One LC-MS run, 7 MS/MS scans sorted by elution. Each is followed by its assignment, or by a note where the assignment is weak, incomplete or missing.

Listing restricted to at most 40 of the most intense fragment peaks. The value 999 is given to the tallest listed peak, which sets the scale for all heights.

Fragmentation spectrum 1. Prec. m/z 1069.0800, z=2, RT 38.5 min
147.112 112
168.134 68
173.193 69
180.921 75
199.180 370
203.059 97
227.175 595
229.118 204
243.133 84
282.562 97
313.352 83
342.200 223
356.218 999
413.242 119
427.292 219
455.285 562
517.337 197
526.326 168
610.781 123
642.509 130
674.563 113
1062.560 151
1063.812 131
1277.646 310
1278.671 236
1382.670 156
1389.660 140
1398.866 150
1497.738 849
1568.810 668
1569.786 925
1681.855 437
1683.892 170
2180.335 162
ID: LIEVIAGYNTTDETVEKIK selected as M+1
Confidence: near certain
Could also be: -
Molecular formula: C95H158N22O33; Monoisotopic mass: 2135.1362 Da; Bond coverage: 8 of 18; Source protein: 3-hydroxybutyryl-CoA dehydrogenase (HMP0721_1665, E6MHW0); Location: 147-165; Species: Pseudoramibacter alactolyticus
Peak assignments:
147.112 112 y1
168.134 68 none
173.193 69 none
180.921 75 none
199.180 370 a2
203.059 97 none
227.175 595 b2
229.118 204 int. EV
243.133 84 int. IE
282.562 97 none
313.352 83 none
342.200 223 int. IEV
356.218 999 b3
413.242 119 none
427.292 219 a4
455.285 562 b4
517.337 197 y4
526.326 168 none
610.781 123 none
642.509 130 none
674.563 113 none
1062.560 151 y9
1063.812 131 none
1277.646 310 y11
1278.671 236 none
1382.670 156 none
1389.660 140 none
1398.866 150 none
1497.738 849 y13
1568.810 668 none
1569.786 925 none
1681.855 437 y15
1683.892 170 none
2180.335 162 none

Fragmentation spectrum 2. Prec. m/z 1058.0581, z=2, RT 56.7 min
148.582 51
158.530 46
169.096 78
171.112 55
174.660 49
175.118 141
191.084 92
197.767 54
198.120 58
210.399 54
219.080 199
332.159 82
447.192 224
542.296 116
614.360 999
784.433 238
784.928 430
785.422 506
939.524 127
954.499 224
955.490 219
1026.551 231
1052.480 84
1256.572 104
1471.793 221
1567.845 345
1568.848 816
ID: SMLDVPPAYLSPLDPQTLR selected as M+2
Confidence: very likely
Could also be: -
Molecular formula: C95H153N23O29S; Monoisotopic mass: 2112.0925 Da; Bond coverage: 8 of 18; Source protein: Meso-diaminopimelate D-dehydrogenase (HMP0721_2253, E6MJR8); Location: 309-327; Species: Pseudoramibacter alactolyticus
Peak assignments:
148.582 51 none
158.530 46 none
169.096 78 int. PA
171.112 55 none
174.660 49 none
175.118 141 y1
191.084 92 a2
197.767 54 none
198.120 58 none
210.399 54 none
219.080 199 b2
332.159 82 b3
447.192 224 b4
542.296 116 int. PPAYL
614.360 999 y5
784.433 238 y14(2+)
784.928 430 y14(2+) isotope
785.422 506 none
939.524 127 y8
954.499 224 none
955.490 219 none
1026.551 231 y9
1052.480 84 none
1256.572 104 none
1471.793 221 none
1567.845 345 y14
1568.848 816 y14 isotope

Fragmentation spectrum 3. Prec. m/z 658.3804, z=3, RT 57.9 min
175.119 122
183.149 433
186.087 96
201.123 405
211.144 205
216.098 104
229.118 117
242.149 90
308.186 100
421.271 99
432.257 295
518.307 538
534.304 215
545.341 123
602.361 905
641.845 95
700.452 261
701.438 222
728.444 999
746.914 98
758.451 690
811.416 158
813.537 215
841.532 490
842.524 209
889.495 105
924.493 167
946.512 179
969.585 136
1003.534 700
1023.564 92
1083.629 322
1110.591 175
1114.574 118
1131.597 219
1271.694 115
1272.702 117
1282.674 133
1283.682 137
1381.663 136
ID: RLTFPLLQGGMGVGISLGR selected as M+1
Confidence: near certain
Could also be: -
Molecular formula: C88H150N26O23S; Monoisotopic mass: 1971.1088 Da; Bond coverage: 13 of 18; Source protein: Probable nitronate monooxygenase (HMP0721_1893, E6MIQ8); Location: 13-31; Species: Pseudoramibacter alactolyticus
Peak assignments:
175.119 122 y1
183.149 433 int. PL-CO
186.087 96 int. QG
201.123 405 int. IS
211.144 205 int. PL
216.098 104 none
229.118 117 none
242.149 90 int. LQ
308.186 100 b5(2+)
421.271 99 b7(2+)
432.257 295 y4
518.307 538 b4
534.304 215 none
545.341 123 y5
602.361 905 y6
641.845 95 none
700.452 261 a6
701.438 222 y7
728.444 999 b6
746.914 98 none
758.451 690 y8
811.416 158 none
813.537 215 a7
841.532 490 b7
842.524 209 none
889.495 105 y9
924.493 167 none
946.512 179 y10
969.585 136 b8
1003.534 700 y11
1023.564 92 none
1083.629 322 b10
1110.591 175 none
1114.574 118 y12-NH3
1131.597 219 y12
1271.694 115 b12
1272.702 117 b12 isotope
1282.674 133 none
1283.682 137 none
1381.663 136 none

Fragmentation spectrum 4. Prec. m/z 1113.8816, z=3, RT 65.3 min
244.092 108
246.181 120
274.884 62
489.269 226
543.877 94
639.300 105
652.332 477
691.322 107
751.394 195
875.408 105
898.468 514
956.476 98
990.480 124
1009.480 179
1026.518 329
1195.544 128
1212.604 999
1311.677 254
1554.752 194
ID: VVSAGQNNVSLKDDANTADQVWQFVYNEVK selected as M+1
Confidence: likely
Could also be: VVSAGQNNVSLKDDAN[Deamidated]TADQVWQFVYNEVK [long shot]
The 1 Da shift has two readings: isotope or deamidation.
Peak assignments (best match):
244.092 108 int. DQ
246.181 120 y2
274.884 62 none
489.269 226 y4
543.877 94 none
639.300 105 b7-NH3
652.332 477 y5
691.322 107 none
751.394 195 y6
875.408 105 none
898.468 514 y7
956.476 98 b10
990.480 124 none
1009.480 179 y8-NH3
1026.518 329 y8
1195.544 128 none
1212.604 999 y9
1311.677 254 y10
1554.752 194 y12

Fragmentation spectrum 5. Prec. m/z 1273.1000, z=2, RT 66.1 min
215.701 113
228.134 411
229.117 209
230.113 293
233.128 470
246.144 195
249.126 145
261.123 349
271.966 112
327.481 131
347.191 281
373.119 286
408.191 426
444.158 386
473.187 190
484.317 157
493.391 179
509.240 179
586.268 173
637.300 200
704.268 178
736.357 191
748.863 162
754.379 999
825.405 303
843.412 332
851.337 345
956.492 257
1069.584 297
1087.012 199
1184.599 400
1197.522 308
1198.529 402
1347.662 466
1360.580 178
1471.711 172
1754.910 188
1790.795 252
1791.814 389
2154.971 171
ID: LDDELKELLDYPC[Carbamidomethyl]DAPYFTQV selected as M+1
Confidence: near certain
Could also be: -
Molecular formula: C115H170N24O39S; Monoisotopic mass: 2543.1778 Da; Bond coverage: 12 of 20; Source protein: DAK1 domain protein (HMP0721_0976, E6MG43); Location: 317-337; Species: Pseudoramibacter alactolyticus
Peak assignments:
215.701 113 none
228.134 411 y2-H2O
229.117 209 b2
230.113 293 int. TQ
233.128 470 int. YP-CO
246.144 195 y2
249.126 145 none
261.123 349 int. YP
271.966 112 none
327.481 131 none
347.191 281 y3
373.119 286 int. PC[Carbamidomethyl]D
408.191 426 int. PYF
444.158 386 none
473.187 190 b4
484.317 157 none
493.391 179 none
509.240 179 int. PYFT
586.268 173 b5
637.300 200 int. PYFTQ
704.268 178 int. PC[Carbamidomethyl]DAPY
736.357 191 y6-H2O
748.863 162 none
754.379 999 y6
825.405 303 y7
843.412 332 b7
851.337 345 none
956.492 257 b8
1069.584 297 b9
1087.012 199 none
1184.599 400 b10
1197.522 308 y10
1198.529 402 y10 isotope
1347.662 466 b11
1360.580 178 y11
1471.711 172 none
1754.910 188 none
1790.795 252 b15
1791.814 389 b15 isotope
2154.971 171 none

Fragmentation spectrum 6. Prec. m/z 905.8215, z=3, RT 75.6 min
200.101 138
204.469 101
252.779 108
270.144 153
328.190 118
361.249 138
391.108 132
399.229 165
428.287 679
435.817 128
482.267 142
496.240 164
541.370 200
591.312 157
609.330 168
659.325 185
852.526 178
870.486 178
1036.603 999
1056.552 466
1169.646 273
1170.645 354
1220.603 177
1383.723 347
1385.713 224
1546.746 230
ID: NKGVQMLVDAIVDYMPSPVDIPAIK selected as M+2
Confidence: very likely
Could also be: -
Molecular formula: C122H201N29O36S2; Monoisotopic mass: 2712.4230 Da; Bond coverage: 8 of 24; Source protein: Elongation factor G (fusA, E6MHN5); Location: 264-288; Species: Pseudoramibacter alactolyticus
Peak assignments:
200.101 138 none
204.469 101 none
252.779 108 none
270.144 153 none
328.190 118 none
361.249 138 none
391.108 132 none
399.229 165 none
428.287 679 y4
435.817 128 none
482.267 142 none
496.240 164 int. PSPVD
541.370 200 y5
591.312 157 none
609.330 168 none
659.325 185 none
852.526 178 y8
870.486 178 b8
1036.603 999 y10
1056.552 466 b10
1169.646 273 b11
1170.645 354 b11 isotope
1220.603 177 none
1383.723 347 b13
1385.713 224 none
1546.746 230 none

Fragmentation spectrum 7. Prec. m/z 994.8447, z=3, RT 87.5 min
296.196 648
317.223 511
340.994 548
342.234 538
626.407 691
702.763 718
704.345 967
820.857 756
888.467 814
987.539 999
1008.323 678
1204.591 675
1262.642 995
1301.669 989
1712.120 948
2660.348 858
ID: LTVYLDVVNNMLAAYGGEAVALAELDEK selected as M+1
Confidence: toss-up
Could also be: -
Peak assignments:
296.196 648 b3-H2O
317.223 511 none
340.994 548 none
342.234 538 none
626.407 691 none
702.763 718 none
704.345 967 y6
820.857 756 none
888.467 814 y8
987.539 999 y9
1008.323 678 none
1204.591 675 none
1262.642 995 b11
1301.669 989 y13
1712.120 948 none
2660.348 858 none

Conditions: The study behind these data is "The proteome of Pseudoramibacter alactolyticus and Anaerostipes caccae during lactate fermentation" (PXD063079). Species in the dataset: Anaerostipes caccae and Pseudoramibacter alactolyticus. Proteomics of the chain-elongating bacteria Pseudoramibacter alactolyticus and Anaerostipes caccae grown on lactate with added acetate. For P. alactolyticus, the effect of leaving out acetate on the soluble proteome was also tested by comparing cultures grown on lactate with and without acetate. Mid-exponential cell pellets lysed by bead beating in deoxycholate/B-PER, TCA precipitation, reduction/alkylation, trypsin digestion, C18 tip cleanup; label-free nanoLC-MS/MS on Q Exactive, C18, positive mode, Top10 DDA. Digested with trypsin. The peptide ions were fragmented by HCD; the mass spectrometer was Q Exactive.